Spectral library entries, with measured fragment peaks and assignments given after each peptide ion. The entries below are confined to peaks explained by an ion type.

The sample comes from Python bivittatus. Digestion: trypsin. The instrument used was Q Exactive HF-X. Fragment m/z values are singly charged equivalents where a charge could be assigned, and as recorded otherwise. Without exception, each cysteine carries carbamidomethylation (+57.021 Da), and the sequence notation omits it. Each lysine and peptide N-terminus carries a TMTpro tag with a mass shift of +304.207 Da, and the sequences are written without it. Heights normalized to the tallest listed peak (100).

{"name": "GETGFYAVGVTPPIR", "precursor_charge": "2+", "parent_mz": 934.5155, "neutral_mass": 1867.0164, "ions": [[175.119,51,"y1"],[305.214,31,"intact tag"],[362.236,27,"b1"],[465.282,79,"y4-NH3"],[482.309,100,"y4"],[491.278,44,"b2"],[583.356,27,"y5"],[592.326,21,"b3"],[649.347,25,"b4"],[739.446,44,"y7"],[796.417,50,"b5"],[959.479,34,"b6"],[1030.517,75,"b7"],[1072.616,31,"y10"],[1129.586,43,"b8"],[1186.605,32,"b9"],[1285.675,27,"b10"],[1386.721,26,"b11"]]}
Certainty: near certain, 99%